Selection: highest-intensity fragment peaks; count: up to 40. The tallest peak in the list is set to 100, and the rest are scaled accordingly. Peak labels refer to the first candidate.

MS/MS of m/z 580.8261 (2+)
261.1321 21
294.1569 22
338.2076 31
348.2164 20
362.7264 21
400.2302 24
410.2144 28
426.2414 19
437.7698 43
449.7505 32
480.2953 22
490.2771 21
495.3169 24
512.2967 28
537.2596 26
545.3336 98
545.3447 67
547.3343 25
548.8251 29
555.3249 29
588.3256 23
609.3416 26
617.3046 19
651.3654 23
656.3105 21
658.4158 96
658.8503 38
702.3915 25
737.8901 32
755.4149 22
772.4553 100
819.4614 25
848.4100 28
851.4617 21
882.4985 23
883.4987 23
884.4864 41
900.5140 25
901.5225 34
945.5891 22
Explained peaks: y5 = 545.3336, y6 +I = 658.4158, y7 +N = 772.4553, y8 +Q = 900.5140, y7-NH3 = 755.4149, y8-H2O = 882.4985, y8-NH3 = 883.4987, b6-NH3 = 656.3105, prec-CH4SO++ = 548.8251
Leading candidate: M(+15.99)LQNIGVELK
Certainty: probable
Chemical formula: C50H89N13O16S | Calculated mass: 1159.6271 Da | Error: +9.1 ppm | Matched intensity: 34% | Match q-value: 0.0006 | Protein match: Elongation factor 2, putative (eEF2, A0A0Y9ZA79) | Position in protein: 289-298

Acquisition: The protease used was trypsin.